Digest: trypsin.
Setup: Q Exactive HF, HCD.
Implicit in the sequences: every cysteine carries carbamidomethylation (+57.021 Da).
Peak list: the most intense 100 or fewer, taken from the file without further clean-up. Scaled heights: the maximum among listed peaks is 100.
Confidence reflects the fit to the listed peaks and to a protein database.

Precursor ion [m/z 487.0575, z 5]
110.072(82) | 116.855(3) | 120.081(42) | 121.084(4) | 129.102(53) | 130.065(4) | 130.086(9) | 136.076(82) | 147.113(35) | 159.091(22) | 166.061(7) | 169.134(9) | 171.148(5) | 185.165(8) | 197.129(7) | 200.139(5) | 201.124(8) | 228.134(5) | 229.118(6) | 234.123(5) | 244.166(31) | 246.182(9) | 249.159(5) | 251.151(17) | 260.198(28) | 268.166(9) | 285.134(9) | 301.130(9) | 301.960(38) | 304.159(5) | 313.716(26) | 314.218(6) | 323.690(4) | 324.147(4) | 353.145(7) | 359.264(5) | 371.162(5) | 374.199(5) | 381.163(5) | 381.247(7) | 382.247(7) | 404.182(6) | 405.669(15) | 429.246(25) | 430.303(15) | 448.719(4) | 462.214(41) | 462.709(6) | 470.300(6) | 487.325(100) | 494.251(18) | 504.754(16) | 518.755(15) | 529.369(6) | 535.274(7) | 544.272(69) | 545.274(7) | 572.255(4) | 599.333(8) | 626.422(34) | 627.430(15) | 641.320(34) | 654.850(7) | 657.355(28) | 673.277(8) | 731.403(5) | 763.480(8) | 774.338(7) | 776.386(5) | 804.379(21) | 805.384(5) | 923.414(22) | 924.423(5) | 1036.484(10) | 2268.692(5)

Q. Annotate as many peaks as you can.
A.
y1+ +K: 147.113
y2+ +V: 246.182
y3+ +I: 359.264
y4+ +A: 430.303
y5+ +V: 529.369
y6+ +P: 626.422
y6++: 313.716
y7+ +H: 763.480
y7++: 382.247
y11++: 599.333
b2+ +IH: 251.151
b4+ +FH: 535.274
b7+ +WSD: 923.414
b7++: 462.214
b8+ +I: 1036.484
b8++: 518.755
y1-H2O+: 129.102
y1-NH3+: 130.086
internal PV-CO: 169.134
internal PV: 197.129
internal DI-CO: 201.124
internal DI: 229.118
internal PVA: 268.166
internal HF: 285.134
internal YH: 301.130
internal PVAI: 381.247
Imm-H: 110.072
Imm-F: 120.081
Imm-Y: 136.076
Imm-W: 159.091
Imm-F M+1: 121.084
y6++ M+1: 314.218
y6+ M+1: 627.430
b7+ M+1: 924.423

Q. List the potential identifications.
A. IHFHWSDIPTGDVYHPVAIVK, secure
Another precursor seems to contribute: HWGIFYIDGQPK, 3+, precursor 487.58. Ions: y2+ 244.166, b2+ 324.147, y4+ 429.246, b4+ 494.251, y5+ 544.272, b5+ 641.320, y6+ 657.355, b6+ 804.379